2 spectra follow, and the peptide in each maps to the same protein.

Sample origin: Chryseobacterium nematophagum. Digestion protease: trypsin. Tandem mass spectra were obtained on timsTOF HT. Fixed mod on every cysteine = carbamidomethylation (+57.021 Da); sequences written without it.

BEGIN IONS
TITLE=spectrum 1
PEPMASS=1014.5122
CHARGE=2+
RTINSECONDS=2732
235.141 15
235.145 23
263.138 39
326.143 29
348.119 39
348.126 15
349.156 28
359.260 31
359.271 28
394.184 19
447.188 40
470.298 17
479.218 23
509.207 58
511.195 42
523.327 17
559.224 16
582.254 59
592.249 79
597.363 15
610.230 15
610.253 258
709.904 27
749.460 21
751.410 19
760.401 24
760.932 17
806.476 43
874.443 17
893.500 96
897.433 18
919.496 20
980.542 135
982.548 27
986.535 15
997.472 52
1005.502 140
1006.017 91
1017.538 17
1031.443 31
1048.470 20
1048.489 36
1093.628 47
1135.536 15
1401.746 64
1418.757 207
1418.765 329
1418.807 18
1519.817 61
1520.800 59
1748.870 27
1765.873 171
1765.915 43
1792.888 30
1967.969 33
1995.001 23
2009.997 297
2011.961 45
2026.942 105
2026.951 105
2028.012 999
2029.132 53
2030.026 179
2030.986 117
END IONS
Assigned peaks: 359.260 y3, 749.460 y6, 806.476 y7, 893.500 y8, 980.542 y9, 1093.628 y10, 1418.765 y13, 1519.817 y14, 760.401 y14++, 1765.873 y16, 263.138 b2, 394.184 b3, 509.207 b4, 610.253 b5, 1048.470 b9, 1401.746 y13-NH3, 751.410 y14-H2O++, 1748.870 y16-NH3, 874.443 y16-H2O++, 592.249 b5-H2O, 1031.443 b9-NH3, 235.145 a2, 1005.502 prec-H2O++, 2028.012 prec, 326.143 int PNN, 447.188 int VMDT
Ranked matches:
1) YVMDTPNNLSSGNLYVLK, 0.99

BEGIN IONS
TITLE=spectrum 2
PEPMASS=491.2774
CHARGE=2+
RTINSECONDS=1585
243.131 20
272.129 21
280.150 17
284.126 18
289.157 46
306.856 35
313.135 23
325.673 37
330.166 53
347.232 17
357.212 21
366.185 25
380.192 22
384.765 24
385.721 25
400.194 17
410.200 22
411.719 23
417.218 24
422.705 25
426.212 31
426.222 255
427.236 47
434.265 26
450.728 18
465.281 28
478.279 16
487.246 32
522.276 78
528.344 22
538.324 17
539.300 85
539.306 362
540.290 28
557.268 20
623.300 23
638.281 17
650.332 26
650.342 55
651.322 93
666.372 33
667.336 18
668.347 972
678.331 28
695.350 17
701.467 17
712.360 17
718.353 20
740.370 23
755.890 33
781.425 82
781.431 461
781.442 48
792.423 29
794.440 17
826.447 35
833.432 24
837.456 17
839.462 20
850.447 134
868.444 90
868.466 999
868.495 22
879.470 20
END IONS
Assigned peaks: 426.222 y3, 539.306 y4, 668.347 y5, 781.431 y6, 868.466 y7, 522.276 y4-NH3, 650.332 y5-H2O, 651.322 y5-NH3, 325.673 y5-H2O++, 850.447 y7-H2O, 538.324 b5-H2O, 330.166 int SIE, 380.192 int ELH
Ranked matches:
1) ISIELHNR, 0.99

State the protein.
DUF839 domain-containing protein (D1632_10020, A0A3M7LEI0).

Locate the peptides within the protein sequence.
ISIELHNR (160-167), YVMDTPNNLSSGNLYVLK (394-411).

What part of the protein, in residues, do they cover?
The covered part amounts to 26 of 716 residues (4%).